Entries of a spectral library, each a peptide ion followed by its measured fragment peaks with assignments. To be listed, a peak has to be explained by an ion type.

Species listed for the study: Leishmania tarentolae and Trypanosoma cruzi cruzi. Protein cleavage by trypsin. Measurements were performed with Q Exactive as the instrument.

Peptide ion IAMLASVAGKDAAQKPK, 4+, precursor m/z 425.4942
129.1022 72 y1-H2O
147.1135 14 y1
157.1336 70 a2
185.1281 60 b2
226.1539 21 y2-H2O
240.1337 27 int. ASV-H2O
244.1651 82 y2
257.1618 14 int. AGK
258.1440 12 int. ASV
316.1672 25 b3
329.1831 15 int. ASVA
354.2517 10 y3-H2O
372.2596 23 y3
471.7714 29 b10²⁺
498.2802 12 y10-H2O²⁺
507.2904 91 y10²⁺
556.8254 26 y11²⁺
591.3268 13 b13-H2O²⁺
600.3425 61 y12²⁺
626.8510 16 y13-H2O²⁺
635.8593 100 y13²⁺
642.4009 15 y6
692.4000 69 y14²⁺
757.4208 47 b8
942.5319 39 b10
1013.5724 24 y10
Confidence in the match: 99%

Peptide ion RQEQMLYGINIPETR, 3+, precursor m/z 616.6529
136.0755 38 imm Y
175.1182 15 y1
276.1654 26 y2
285.1565 6 int. GIN
405.2066 6 y3
485.2337 17 y4-NH3
502.2612 100 y4
542.2676 20 b4
645.3088 12 a5
673.3049 43 b5
712.3665 8 y6-NH3
729.3865 48 y6
758.3984 15 a6
786.3923 45 b6
842.4684 6 y7
899.4981 21 y8
949.4585 12 b7
1006.4724 49 b8
1062.5641 14 y9
1233.6001 13 b10
1234.6095 15 b10+i
Confidence in the match: 99%